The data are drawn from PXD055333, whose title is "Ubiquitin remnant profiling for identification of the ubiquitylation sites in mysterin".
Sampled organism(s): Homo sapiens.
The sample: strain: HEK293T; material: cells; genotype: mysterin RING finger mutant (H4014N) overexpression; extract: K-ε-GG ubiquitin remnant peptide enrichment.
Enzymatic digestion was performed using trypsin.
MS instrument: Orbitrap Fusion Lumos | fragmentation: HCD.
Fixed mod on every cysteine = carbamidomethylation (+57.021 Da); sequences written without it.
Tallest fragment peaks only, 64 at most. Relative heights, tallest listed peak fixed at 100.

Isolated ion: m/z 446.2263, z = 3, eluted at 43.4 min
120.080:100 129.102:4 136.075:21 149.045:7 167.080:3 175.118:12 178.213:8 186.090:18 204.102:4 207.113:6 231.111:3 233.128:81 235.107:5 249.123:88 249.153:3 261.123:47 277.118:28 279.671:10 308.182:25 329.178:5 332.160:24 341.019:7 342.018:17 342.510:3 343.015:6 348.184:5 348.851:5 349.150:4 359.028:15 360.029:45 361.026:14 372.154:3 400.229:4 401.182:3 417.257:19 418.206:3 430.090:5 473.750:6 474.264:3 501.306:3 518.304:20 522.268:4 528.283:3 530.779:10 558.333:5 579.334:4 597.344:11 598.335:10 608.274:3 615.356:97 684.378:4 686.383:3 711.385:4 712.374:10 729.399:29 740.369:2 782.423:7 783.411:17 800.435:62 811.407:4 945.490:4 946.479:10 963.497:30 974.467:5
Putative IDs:
#1 FEPYANPTK(+114.04)R [99%]
Calculated monoisotopic mass: 1335.6571 Da; Precursor error: -0.1 ppm; Backbone bonds with an ion: 8 of 9; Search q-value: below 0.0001; Protein match: Heterogeneous nuclear ribonucleoprotein M (HNRNPM, P52272); Protein's organism: Homo sapiens; Measured neutral mass: 1335.657 Da; Order taken from the database: F1-E2
Identified fragments:
120.080  immonium F
136.075  immonium Y
175.118  y1
207.113  int(YA-CO)
233.128  int(PY-CO)
235.107  int(YA)
249.123  a2
261.123  int(PY)
277.118  b2
308.182  y4(2+)
332.160  int(PYA)
349.150  int(YAN)
400.229  y2-NH3
417.257  y2
518.304  y3
522.268  y8-NH3(2+)
530.779  y8(2+)
597.344  y4-H2O
598.335  y4-NH3
608.274  b5
615.356  y4
711.385  y5-H2O
712.374  y5-NH3
729.399  y5
782.423  y6-H2O
783.411  y6-NH3
800.435  y6
945.490  y7-H2O
946.479  y7-NH3
963.497  y7